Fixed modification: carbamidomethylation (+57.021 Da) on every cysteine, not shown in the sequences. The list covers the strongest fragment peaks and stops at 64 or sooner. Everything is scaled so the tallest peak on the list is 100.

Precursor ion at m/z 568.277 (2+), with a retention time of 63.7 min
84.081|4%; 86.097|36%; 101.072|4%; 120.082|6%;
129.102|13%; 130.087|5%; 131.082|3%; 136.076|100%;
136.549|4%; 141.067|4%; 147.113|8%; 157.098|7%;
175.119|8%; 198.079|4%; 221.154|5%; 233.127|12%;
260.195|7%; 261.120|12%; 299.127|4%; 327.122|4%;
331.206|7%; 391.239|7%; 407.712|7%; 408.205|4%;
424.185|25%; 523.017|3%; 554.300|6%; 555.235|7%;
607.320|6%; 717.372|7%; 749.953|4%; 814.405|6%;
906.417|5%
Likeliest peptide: GTYPYYMLK
Estimated confidence: 99%
Modifications: none
Explained intensity: 70%
Cleavages seen: 6 of 8
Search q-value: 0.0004
Protein match: Glutamine--fructose-6-phosphate aminotransferase [isomerizing] (glmS, Q97SQ9)
Species: Streptococcus pneumoniae
Precursor neutral mass: 1134.539 Da
Order not fixed by the main ion series: G1-Y3
Peaks accounted for:
84.081|4% imm K-NH3; 86.097|36% imm L/I; 101.072|4% ?; 120.082|6% ?;
129.102|13% y1-H2O; 130.087|5% y1-NH3; 131.082|3% a2; 136.076|100% imm Y;
136.549|4% ?; 141.067|4% b2-H2O; 147.113|8% y1; 157.098|7% ?;
175.119|8% ?; 198.079|4% ?; 221.154|5% ?; 233.127|12% ?;
260.195|7% y2; 261.120|12% ?; 299.127|4% ?; 327.122|4% ?;
331.206|7% ?; 391.239|7% y3; 407.712|7% y6^2; 408.205|4% ?;
424.185|25% int. YPY; 523.017|3% ?; 554.300|6% y4; 555.235|7% ?;
607.320|6% ?; 717.372|7% y5; 749.953|4% ?; 814.405|6% y6;
906.417|5% ?

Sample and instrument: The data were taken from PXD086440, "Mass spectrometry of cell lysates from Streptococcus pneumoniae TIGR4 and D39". Species in the dataset: Streptococcus pneumoniae TIGR4 and Streptococcus pneumoniae D39. Digestion protease: trypsin. Which instrument? Q Exactive HF.